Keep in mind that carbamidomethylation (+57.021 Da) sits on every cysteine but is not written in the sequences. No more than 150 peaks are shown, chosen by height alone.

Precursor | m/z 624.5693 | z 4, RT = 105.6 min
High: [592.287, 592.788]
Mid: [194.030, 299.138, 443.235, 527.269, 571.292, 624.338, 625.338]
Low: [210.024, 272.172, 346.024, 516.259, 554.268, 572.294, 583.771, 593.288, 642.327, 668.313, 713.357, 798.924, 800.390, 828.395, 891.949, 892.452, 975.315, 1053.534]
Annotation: 272.172 (y2) | 443.235 (y4) | 571.292 (y5) | 642.327 (y6) | 713.357 (y7) | 828.395 (y8) | 798.924 (b13^2+) | 891.949 (b15^2+) | 554.268 (y5-17) | 572.294 (y5 isotope) | 892.452 (b15^2+ isotope)
Assignment: YKDILHKQELEQAADAAQGNPR
Assignment confidence: good, 90%
Modified residues: none
Theoretical neutral mass: 2494.2564 Da
Error: -3.3 ppm
Explained intensity: 21%

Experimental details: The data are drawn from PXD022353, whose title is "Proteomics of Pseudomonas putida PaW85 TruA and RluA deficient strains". The sample was taken from Pseudomonas putida KT2440. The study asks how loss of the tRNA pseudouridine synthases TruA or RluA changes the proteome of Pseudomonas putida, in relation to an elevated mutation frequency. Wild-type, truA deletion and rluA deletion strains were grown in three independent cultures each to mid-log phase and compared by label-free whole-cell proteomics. Conditions of this sample: strain: PaW85 (KT2440 isogenic); material: whole cells; genotype: wild type; medium: M9 glucose + casamino acids; time: mid-log phase. Digestion of the proteins employed trypsin. The peptides were measured on LTQ Orbitrap XL.